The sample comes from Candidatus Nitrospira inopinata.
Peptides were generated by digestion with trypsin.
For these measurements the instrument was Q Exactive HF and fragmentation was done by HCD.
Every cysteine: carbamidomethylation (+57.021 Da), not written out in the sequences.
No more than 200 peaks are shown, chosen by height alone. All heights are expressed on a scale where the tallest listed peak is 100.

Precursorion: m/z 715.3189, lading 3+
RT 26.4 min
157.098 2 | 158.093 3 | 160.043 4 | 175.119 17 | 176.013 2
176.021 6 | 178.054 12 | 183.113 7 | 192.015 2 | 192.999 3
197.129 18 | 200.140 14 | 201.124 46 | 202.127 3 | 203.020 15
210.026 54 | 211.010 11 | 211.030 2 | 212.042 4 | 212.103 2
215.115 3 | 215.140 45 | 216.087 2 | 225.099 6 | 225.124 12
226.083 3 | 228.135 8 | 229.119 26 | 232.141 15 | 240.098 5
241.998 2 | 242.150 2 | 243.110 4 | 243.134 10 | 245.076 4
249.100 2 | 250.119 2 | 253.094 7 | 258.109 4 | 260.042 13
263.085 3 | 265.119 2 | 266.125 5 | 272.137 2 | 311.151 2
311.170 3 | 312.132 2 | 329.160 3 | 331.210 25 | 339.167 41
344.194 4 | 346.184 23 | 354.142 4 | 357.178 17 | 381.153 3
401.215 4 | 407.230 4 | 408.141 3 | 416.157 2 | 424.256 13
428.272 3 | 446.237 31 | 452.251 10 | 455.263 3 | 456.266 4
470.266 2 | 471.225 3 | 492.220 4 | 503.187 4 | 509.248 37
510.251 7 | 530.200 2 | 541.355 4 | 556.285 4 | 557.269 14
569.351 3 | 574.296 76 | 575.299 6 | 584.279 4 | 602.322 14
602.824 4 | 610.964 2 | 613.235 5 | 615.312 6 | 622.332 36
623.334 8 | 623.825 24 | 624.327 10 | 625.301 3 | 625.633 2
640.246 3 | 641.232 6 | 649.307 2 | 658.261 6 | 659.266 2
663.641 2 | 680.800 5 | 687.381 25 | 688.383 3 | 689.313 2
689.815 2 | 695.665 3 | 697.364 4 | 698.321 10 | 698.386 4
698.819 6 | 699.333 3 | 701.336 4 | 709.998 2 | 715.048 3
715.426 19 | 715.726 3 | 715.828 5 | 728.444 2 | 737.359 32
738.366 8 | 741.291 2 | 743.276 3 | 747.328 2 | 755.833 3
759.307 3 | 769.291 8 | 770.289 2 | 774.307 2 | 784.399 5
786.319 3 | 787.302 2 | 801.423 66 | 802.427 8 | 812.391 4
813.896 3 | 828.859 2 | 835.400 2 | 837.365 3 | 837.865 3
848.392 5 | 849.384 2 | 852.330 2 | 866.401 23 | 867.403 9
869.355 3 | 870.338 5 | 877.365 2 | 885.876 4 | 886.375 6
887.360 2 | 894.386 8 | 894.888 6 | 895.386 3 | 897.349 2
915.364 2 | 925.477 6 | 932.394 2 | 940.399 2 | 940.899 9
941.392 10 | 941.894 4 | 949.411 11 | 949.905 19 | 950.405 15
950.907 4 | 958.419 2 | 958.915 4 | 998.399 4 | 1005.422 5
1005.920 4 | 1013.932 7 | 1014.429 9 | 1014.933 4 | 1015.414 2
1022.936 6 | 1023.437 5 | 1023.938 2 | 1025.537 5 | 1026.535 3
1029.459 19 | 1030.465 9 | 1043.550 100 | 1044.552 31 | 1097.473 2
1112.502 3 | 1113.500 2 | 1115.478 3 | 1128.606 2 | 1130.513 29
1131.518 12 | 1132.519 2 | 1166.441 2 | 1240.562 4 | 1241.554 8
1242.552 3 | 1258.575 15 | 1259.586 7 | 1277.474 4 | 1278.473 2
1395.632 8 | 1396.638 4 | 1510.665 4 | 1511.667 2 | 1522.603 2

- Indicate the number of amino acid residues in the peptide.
  The peptide has 17 residues.

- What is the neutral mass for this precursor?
  (m/z − 1.00728) × 3 = 2142.935 Da.

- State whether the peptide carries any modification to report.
  No reportable modification.

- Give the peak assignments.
  175.119 [y1 +R], 346.184 [y3 +GN], 509.248 [y4 +Y], 622.332 [y5 +L], 737.359 [y6 +D], 866.401 [y7 +E], 1029.459 [y8 +Y], 1130.513 [y9 +T], 1258.575 [y10 +Q], 1395.632 [y11 +H], 698.321 [y11²⁺], 1510.665 [y12 +D], 755.833 [y12²⁺], 837.365 [y13²⁺ +Y], 894.386 [y14²⁺ +N], 958.419 [y15²⁺ +Q], 1022.936 [y16²⁺ +E], 229.119 [b2 +VE], 357.178 [b3 +Q], 471.225 [b4 +N], 886.375 [b7 +YDH], 1115.478 [b9 +QT], 1522.603 [b12 +YED], 158.093 [y1-NH3], 272.137 [y2-NH3], 329.160 [y3-NH3], 492.220 [y4-NH3], 848.392 [y7-H2O], 849.384 [y7-NH3], 1112.502 [y9-H2O], 1240.562 [y10-H2O], 1241.554 [y10-NH3], 689.313 [y11-H2O²⁺], 828.859 [y13-NH3²⁺], 885.876 [y14-NH3²⁺], 949.411 [y15-H2O²⁺], 949.905 [y15-NH3²⁺], 1013.932 [y16-H2O²⁺], 339.167 [b3-H2O], 1097.473 [b9-H2O], 201.124 [a2], 381.153 [DHQ internal], 408.141 [YED internal], 416.157 [YDH internal], 530.200 [NYDH internal], 202.127 [a2+i], 510.251 [y4+i], 623.334 [y5+i], 689.815 [y11-H2O²⁺+i], 698.819 [y11²⁺+i], 738.366 [y6+i], 837.865 [y13²⁺+i], 867.403 [y7+i], 894.888 [y14²⁺+i], 895.386 [y14²⁺+2i], 950.405 [y15-NH3²⁺+i], 950.907 [y15-NH3²⁺+2i], 958.915 [y15²⁺+i], 1014.429 [y16-H2O²⁺+i], 1014.933 [y16-H2O²⁺+2i], 1023.437 [y16²⁺+i], 1023.938 [y16²⁺+2i], 1030.465 [y8+i], 1113.500 [y9-H2O+i], 1131.518 [y9+i], 1132.519 [y9+2i], 1242.552 [y10-NH3+i], 1259.586 [y10+i], 1396.638 [y11+i], 1511.667 [y12+i]

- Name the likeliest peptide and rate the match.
  VEQNYDHQTYEDLYGNR [secure, 99%]

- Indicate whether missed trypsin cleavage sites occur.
  Count: 0.